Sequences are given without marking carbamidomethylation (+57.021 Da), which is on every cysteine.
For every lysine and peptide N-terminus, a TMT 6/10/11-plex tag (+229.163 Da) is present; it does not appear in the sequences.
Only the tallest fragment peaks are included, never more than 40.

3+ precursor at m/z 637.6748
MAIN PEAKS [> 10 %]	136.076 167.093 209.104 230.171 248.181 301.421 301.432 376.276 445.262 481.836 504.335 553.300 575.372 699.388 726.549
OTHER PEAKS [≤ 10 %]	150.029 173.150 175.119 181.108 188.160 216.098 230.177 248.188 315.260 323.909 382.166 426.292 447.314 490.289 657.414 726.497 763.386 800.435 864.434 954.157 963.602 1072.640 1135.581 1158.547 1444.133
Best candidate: LM[Oxidation]TGDTYTAHAGAK, confident
Elemental formula: C77[13C]8H137N19[15N]2O26S; Error: +2.7 ppm; Explained intensity: 44%; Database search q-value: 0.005; Neutral mass: 1910.003 Da; Order not shown by the fragments: L1-M2, T3-D5, Y7-H10
Peak annotations: y1 = 376.276; y2 = 447.314; y3 = 504.335; y4 = 575.372; b2 = 490.289; b5 = 763.386; b6 = 864.434; b2-CH4SO = 426.292; b5-CH4SO = 699.388; b6-CH4SO = 800.435; b9-CH4SO = 1135.581; a1 = 315.260; Y immonium = 136.076; intact tag = 230.171

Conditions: The biological material was derived from Mus musculus. Recorded for this sample: run type: fraction series; material: hippocampus; time: 12 months of age; extract: RIPA-insoluble fraction (8 M urea, 2% SDS); tmt mix: wild type and N40K transgenic; fraction: 15. The sample was digested using trypsin. The instrument in this experiment was Q Exactive HF; ions were fragmented by HCD.